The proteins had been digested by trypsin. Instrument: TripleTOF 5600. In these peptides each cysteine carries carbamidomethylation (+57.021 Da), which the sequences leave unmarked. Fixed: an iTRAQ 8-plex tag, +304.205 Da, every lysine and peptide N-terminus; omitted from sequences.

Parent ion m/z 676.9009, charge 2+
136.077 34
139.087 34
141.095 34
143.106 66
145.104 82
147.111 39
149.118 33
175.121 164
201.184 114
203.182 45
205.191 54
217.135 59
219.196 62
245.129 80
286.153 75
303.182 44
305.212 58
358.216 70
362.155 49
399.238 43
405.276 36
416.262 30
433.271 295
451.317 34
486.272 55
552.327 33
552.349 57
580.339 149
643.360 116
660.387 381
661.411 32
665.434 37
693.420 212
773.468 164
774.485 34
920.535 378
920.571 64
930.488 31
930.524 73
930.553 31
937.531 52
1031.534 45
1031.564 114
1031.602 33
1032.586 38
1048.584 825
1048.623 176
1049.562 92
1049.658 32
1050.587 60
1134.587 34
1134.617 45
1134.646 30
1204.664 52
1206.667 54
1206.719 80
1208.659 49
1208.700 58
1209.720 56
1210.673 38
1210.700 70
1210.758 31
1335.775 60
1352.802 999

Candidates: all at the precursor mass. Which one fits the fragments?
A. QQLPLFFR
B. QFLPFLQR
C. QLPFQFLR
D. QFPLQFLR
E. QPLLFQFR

B
Matched b and y ion counts: 4 for A, 10 for B, 3 for C, 5 for D and 4 for E.

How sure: 99%
Annotated peaks: {"175.121": "y1", "303.182": "y2", "416.262": "y3", "660.387": "y5", "773.468": "y6", "920.535": "y7", "433.271": "b1", "580.339": "b2", "693.420": "b3", "937.531": "b5", "286.153": "y2-NH3", "399.238": "y3-NH3", "643.360": "y5-NH3", "405.276": "a1", "552.349": "a2", "665.434": "a3", "1352.802": "p", "358.216": "int. FLP", "486.272": "int. PFLQ", "305.212": "intact tag"}